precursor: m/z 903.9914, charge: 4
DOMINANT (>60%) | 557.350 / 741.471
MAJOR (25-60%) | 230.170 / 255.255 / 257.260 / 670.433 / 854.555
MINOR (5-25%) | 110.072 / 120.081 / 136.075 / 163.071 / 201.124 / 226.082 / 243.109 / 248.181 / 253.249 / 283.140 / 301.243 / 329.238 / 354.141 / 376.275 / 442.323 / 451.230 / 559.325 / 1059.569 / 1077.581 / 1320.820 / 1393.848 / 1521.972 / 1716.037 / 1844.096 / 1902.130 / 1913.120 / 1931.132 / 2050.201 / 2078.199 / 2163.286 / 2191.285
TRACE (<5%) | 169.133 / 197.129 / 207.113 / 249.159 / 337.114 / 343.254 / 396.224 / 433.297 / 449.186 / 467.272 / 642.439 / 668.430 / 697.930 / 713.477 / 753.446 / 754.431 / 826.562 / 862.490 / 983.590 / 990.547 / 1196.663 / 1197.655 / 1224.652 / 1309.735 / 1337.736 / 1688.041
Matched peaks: 163.07 is y2 +SG, 329.24 is b1 +(+229.16)-V, 442.32 is b2 +L, 557.35 is b3 +D, 670.43 is b4 +L, 741.47 is b5 +A, 854.56 is b6 +I, 1320.82 is b10, 1716.04 is b14, 1844.10 is b15 +Q, 1931.13 is b16 +S, 2078.20 is b17 +F, 2191.29 is b18 +L, 1913.12 is b16-H2O, 301.24 is a1, 642.44 is a4, 713.48 is a5, 826.56 is a6, 1688.04 is a14, 2050.20 is a17, 2163.29 is a18, 169.13 is PV-CO internal, 197.13 is PV internal, 201.12 is LS internal, 243.11 is NQ internal, 283.14 is PGQ internal, 396.22 is PGQL internal, 467.27 is PVNR internal, 120.08 is imm. F, 136.08 is imm. Y, 230.17 is intact tag
Peptide matches:
  (+229.16)-VLDLAIPVNRPGQLQSFLLSGNQNQQNYLSG (prob. 90%)
Mods: a TMT 6/10/11-plex tag on the N-terminus | Chemical formula: C157[13C]4H259N44[15N]O49 | Calculated monoisotopic mass: 3611.9263 Da | Explained intensity: 69% | Cleavages seen: 13 of 30 | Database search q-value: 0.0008

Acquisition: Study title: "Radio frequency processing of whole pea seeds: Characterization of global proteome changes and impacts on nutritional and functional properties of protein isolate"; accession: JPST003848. The material is from Lathyrus oleraceus subsp. oleraceus. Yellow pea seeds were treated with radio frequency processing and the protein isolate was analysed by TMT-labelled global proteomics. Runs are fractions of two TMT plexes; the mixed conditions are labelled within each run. Recorded for this sample: material: seed protein isolate. The protease here was trypsin. Acquisition instrument: Q Exactive.